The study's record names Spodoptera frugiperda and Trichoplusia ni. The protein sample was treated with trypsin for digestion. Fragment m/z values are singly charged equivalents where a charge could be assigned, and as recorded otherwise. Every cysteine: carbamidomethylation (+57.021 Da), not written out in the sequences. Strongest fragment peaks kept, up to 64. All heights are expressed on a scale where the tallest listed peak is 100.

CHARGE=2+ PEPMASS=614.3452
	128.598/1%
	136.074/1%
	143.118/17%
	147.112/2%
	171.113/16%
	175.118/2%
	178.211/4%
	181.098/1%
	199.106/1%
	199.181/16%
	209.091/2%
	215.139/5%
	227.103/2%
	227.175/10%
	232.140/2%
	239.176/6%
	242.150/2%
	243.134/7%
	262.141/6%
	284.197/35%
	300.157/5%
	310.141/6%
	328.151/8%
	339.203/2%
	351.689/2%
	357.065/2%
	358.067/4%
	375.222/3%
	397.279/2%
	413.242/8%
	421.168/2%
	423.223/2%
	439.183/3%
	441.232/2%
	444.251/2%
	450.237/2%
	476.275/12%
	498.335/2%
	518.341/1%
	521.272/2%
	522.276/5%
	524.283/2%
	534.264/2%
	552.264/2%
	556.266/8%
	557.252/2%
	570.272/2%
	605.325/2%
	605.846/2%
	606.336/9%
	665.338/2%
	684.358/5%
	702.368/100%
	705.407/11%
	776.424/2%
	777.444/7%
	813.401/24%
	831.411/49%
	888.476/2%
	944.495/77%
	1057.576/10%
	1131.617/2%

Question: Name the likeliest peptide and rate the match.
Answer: GLIIEPETIDK
Confidence: secure, 99%

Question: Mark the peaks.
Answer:
ion	m/z
y6+	702.368
y8+	944.495
y7+	831.411
b3+	284.197
y7-H2O+	813.401
a2+	143.118
b2+	171.113
int(LI-CO)	199.181
y4+	476.275
y9+	1057.576
int(LI)	227.175
int(PET)	328.151
int(IE)	243.134
y2+	262.141
int(PET-H2O)	310.141
y6-H2O+	684.358
int(TI)	215.139
y3+	375.222
int(EP)	227.103
y6++	351.689
y5+	605.325
int(EP-H2O)	209.091
b4+	397.279
y1+	147.112
int(PETI)	441.232
int(EP-CO)	199.106

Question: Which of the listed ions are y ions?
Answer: y1, y2, y3, y4, y5, y6, y7, y8 and y9.